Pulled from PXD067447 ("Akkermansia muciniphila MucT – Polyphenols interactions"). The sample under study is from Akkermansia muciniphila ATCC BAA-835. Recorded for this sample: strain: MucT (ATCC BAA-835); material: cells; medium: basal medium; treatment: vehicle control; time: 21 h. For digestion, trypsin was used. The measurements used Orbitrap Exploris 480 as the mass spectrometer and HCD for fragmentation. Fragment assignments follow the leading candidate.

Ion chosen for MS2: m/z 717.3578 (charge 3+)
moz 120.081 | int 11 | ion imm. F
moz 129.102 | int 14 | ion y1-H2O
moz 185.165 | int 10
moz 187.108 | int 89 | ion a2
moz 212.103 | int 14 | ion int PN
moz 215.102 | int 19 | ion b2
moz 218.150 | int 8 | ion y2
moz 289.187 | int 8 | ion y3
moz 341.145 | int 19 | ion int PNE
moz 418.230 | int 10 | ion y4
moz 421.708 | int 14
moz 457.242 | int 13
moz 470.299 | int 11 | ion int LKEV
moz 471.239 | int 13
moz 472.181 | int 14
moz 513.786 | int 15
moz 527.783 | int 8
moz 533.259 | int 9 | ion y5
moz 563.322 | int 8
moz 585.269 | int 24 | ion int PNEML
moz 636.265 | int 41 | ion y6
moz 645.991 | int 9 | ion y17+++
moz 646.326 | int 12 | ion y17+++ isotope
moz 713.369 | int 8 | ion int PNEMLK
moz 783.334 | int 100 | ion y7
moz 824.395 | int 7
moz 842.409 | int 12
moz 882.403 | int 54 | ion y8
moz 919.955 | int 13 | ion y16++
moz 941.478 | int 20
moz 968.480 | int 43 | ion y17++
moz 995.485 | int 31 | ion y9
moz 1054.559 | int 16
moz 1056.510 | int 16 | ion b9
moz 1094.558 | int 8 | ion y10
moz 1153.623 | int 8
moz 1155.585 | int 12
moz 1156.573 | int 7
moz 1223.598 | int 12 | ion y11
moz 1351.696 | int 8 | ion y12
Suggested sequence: DVPNEMLKEVLVFCDEAAK, 0.99
Elemental formula: C94H152N22O31S2
Mass error: +3.7 ppm
Backbone bonds with an ion: 13 of 18
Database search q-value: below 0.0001
Protein's organism: Akkermansia muciniphila
Observed mass: 2149.052 Da
Stretches of unproven order: D1-V2, N4-L7, A18-K19